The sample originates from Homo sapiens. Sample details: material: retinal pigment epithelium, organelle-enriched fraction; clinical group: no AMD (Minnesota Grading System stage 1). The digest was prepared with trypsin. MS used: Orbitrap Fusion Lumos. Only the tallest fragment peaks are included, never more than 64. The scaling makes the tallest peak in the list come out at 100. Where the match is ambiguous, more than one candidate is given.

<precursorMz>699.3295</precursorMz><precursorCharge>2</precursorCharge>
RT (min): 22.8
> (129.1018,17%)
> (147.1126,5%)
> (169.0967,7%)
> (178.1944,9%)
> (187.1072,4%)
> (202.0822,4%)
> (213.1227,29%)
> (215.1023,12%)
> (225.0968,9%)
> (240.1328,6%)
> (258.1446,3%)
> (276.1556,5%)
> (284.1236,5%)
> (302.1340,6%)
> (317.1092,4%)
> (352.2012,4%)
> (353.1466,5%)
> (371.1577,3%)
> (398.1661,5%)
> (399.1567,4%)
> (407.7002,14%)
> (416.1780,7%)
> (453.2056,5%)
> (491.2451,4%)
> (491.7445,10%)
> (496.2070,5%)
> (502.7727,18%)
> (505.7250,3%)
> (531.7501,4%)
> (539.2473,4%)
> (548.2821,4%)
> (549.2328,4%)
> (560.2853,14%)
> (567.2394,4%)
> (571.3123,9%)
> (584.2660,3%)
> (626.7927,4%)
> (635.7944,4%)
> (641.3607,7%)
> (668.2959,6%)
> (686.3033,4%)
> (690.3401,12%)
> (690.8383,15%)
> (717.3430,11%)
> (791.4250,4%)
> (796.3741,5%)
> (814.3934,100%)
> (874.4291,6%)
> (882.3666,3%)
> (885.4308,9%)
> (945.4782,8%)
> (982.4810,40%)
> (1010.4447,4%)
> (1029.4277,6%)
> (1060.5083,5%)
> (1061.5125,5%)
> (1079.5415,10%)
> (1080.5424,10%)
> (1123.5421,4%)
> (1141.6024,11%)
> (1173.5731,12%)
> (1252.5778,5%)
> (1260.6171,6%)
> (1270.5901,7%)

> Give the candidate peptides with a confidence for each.
#1 VDSNPAPPESQEK | 0.99

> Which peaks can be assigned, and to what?
129.1018 = y1-H2O, 147.1126 = y1, 169.0967 = PA internal, 187.1072 = a2, 202.0822 = SN internal, 215.1023 = b2, 258.1446 = y2-H2O, 276.1556 = y2, 284.1236 = b3-H2O, 302.1340 = b3, 317.1092 = DSN internal, 398.1661 = b4-H2O, 407.7002 = y7^2+, 416.1780 = b4, 491.2451 = y4, 491.7445 = y9^2+, 496.2070 = b5-NH3, 539.2473 = PPESQ internal, 567.2394 = b6-NH3, 584.2660 = b6, 717.3430 = y6, 814.3934 = y7, 885.4308 = y8, 982.4810 = y9

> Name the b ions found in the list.
b2, b3, b4 and b6.

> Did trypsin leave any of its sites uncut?
None.

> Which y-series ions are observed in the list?
y1, y2, y4, y6, y7, y8 and y9.